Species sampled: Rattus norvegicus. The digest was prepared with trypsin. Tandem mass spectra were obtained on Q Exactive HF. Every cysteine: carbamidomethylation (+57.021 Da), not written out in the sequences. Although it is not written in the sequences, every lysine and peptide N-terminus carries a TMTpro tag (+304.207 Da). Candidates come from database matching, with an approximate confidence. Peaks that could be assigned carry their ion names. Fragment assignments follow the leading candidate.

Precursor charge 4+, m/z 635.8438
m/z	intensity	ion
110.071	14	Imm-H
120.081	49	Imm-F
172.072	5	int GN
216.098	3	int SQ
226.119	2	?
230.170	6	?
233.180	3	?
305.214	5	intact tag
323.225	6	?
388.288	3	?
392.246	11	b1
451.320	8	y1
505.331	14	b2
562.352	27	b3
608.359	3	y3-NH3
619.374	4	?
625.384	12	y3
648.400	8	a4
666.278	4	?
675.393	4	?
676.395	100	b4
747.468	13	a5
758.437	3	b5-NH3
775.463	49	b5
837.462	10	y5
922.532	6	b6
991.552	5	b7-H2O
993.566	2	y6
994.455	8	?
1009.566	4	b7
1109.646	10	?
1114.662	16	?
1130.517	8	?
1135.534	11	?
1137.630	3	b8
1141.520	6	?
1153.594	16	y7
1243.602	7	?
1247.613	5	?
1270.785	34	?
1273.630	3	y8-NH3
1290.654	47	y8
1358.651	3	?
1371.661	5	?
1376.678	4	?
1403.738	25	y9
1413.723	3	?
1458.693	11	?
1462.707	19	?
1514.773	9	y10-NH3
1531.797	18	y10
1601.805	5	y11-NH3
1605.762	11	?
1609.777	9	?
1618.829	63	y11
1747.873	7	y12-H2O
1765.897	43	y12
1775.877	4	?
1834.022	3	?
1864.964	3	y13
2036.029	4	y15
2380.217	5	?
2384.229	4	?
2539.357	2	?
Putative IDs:
#1 SLGNVFSQIHCRPDSSK (prob. 99%)
Molecular formula: C97[13C]14H180N28[15N]4O33S; Calculated mass: 2539.3462 Da; Intensity explained: 73%; Backbone bonds with an ion: 14 of 16; Stretches of unproven order: P13-D14